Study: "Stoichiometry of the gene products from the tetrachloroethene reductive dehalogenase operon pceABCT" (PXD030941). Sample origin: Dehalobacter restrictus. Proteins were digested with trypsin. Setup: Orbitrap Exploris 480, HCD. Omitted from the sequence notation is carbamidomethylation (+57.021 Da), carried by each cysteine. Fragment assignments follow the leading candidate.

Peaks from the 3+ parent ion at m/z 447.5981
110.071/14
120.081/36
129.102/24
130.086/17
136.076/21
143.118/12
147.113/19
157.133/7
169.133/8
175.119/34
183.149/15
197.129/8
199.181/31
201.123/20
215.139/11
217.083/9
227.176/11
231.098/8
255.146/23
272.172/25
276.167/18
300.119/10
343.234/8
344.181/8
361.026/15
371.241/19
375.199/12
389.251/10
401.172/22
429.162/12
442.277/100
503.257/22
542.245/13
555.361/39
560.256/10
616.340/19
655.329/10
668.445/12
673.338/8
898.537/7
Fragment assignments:
175.119,y_1 +R
272.172,y_2 +P
371.241,y_3 +V
442.277,y_4 +A
555.361,y_5 +I
668.445,y_6 +L
898.537,y_8 +TE
227.176,b_2 +II
673.338,b_6
255.146,y_2-NH3
655.329,b_6-H2O
199.181,a_2
169.133,int VP-CO
197.129,int VP
201.123,int IS
217.083,int SE
231.098,int ET
344.181,int TEL
Plausible peptides:
#1 IISETELIAVPR, probability 99%
PTMs: none
Molecular formula: C60H105N15O19
Calculated mass: 1339.7711 Da
Intensity explained: 52%
Bond coverage: 8 of 11
Protein match: Precorrin-2 C(20)-methyltransferase (cobI, A0A857DKG3)
Residues: 25-36
Precursor neutral mass: 1339.772 Da
Residues the ladder does not order: S3-E4, T5-E6